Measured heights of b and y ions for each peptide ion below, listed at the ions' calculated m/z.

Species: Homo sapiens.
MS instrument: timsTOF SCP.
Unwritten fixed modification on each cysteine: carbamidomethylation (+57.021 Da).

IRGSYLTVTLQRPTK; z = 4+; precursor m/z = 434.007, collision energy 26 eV
371.732	899	y6++
414.246	523	b4+
422.256	932	y7++
471.790	999	y8++
522.314	416	y9++
577.309	637	b5+
629.373	610	y5+
690.393	322	b6+
843.505	476	y7+
890.509	463	b8+

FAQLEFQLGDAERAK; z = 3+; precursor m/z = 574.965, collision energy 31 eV
347.171	354	b3+
373.693	595	y7++
430.235	327	y8++
460.255	427	b4+
503.294	604	y4+
567.799	563	y10++
574.331	340	y5+
589.298	236	b5+
632.320	563	y11++
688.862	999	y12++
689.358	436	y6+
736.366	277	b6+
746.379	636	y7+
752.891	450	y13++
753.373	431	b13++
788.410	413	y14++
788.891	659	b14++
859.463	440	y8+
864.425	164	b7+
987.522	218	y9+
1134.590	413	y10+

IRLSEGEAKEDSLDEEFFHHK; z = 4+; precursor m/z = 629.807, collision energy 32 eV
284.172	294	y2+
284.653	337	y4++
358.187	368	y5++
383.277	247	b3+
421.231	238	y3+
422.709	519	y6++
470.309	207	b4+
487.230	625	y7++
544.743	340	y8++
557.299	201	b10++
568.299	362	y4+
599.351	489	b5+
601.285	405	y9++
614.812	498	b11++
656.373	229	b6+
658.328	597	b12++
702.315	281	y11++
714.870	275	b13++
715.367	291	y5+
766.836	263	y12++
772.384	999	b14++
785.415	250	b7+
830.884	455	y13++
836.905	482	b15++
844.410	247	y6+
856.452	371	b8+
866.402	229	y14++
901.426	359	b16++
959.434	93	y16++
973.453	294	y7+
974.960	343	b17++
984.547	223	b9+
1023.956	182	y17++
1048.495	201	b18++
1088.480	207	y8+
1113.590	359	b10+
1228.617	142	b11+

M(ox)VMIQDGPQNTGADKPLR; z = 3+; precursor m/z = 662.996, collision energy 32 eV
247.111	581	b2+
378.152	630	b3+
385.256	993	y3+
491.236	315	b4+
513.351	648	y4+
598.823	999	y11++
627.333	527	y12++
628.378	151	y5+
684.847	623	y13++
699.415	285	y6+
748.876	690	y14++
756.436	345	y7+
791.343	242	b7+
805.418	981	y15++
857.484	285	y8+
870.939	726	y16++
920.473	509	y17++

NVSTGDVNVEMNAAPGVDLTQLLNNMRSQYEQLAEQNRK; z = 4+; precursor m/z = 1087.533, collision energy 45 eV
301.151	828	b3+
402.198	982	b4+
459.220	854	b5+
574.247	999	b6+
639.826	990	y10++
673.315	777	b7+
787.358	632	b8+
825.421	752	y13++
886.427	956	b9+
986.538	683	y8+
1015.469	529	b10+
1146.510	324	b11+
1232.622	726	y20++
1331.590	316	b13+
1346.677	735	y22++
1402.627	529	b14+

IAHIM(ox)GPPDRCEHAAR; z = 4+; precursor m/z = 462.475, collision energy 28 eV
322.187	565	b3+
454.252	447	y4+
556.257	999	y9++
583.295	447	y5+
633.294	946	y11++
639.328	440	b6+
697.321	309	b12++
706.812	545	y12++
763.354	743	y13++